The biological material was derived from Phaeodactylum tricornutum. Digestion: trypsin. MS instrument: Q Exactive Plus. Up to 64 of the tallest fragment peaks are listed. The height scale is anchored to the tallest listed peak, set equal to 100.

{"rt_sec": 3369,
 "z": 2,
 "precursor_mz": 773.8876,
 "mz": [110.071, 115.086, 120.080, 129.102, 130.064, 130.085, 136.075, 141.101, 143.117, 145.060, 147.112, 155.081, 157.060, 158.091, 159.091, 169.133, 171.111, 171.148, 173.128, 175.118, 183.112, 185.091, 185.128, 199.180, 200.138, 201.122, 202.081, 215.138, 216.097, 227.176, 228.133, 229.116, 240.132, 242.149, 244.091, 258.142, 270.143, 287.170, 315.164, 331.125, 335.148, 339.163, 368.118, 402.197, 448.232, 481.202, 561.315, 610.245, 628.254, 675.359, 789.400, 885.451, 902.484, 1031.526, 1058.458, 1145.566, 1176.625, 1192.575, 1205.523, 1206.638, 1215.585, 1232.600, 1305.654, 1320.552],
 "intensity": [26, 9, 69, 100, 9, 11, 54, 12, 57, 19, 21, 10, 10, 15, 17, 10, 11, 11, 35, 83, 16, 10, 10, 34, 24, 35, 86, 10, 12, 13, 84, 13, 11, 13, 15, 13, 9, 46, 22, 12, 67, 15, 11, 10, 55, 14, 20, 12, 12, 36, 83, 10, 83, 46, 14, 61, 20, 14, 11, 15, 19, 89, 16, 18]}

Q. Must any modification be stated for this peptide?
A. Yes, namely carbamidomethylation on C13.

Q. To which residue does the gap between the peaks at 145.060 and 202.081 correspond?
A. The residue mass of glycine (G) is 57.021, which matches the gap of 57.021.

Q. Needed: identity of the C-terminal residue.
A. Arginine [R].

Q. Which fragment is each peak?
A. y1 +R = 175.118 | y2 +C[Carbamidomethyl] = 335.148 | y3 +I = 448.232 | y4 +L = 561.315 | y5 +N = 675.359 | y6 +N = 789.400 | y7 +L = 902.484 | y8 +E = 1031.526 | y9 +N = 1145.566 | y10 +S = 1232.600 | b2 +SG = 145.060 | b3 +G = 202.081 | b4 +L = 315.164 | b5 +S = 402.197 | y1-NH3 = 158.091 | y7-NH3 = 885.451 | b7-NH3 = 628.254 | a4 = 287.170 | int. GL-CO = 143.117 | int. GL = 171.111 | int. LS-CO = 173.128 | int. LS-H2O = 183.112 | int. LI-CO = 199.180 | int. LN-CO = 200.138 | int. LS = 201.122 | int. NE-CO = 216.097 | int. LI = 227.176 | int. LN = 228.133 | int. GLS-H2O = 240.132 | int. NE = 244.091 | int. GLS = 258.142 | int. SNE = 331.125

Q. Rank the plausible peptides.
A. SGGLSNELNNLIC[Carbamidomethyl]R, probability 99%

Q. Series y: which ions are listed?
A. y1, y2, y3, y4, y5, y6, y7, y8, y9 and y10.

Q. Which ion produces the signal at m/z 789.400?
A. The peak at m/z 789.400 belongs to y6, i.e. the last 6 residues (NNLICR), charge 1+.

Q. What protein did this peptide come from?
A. ATP-citrate synthase (PTTT1_LOCUS11645, A0A8J9S2J9), residues 649 to 662.

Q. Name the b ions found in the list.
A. b2, b3, b4 and b5.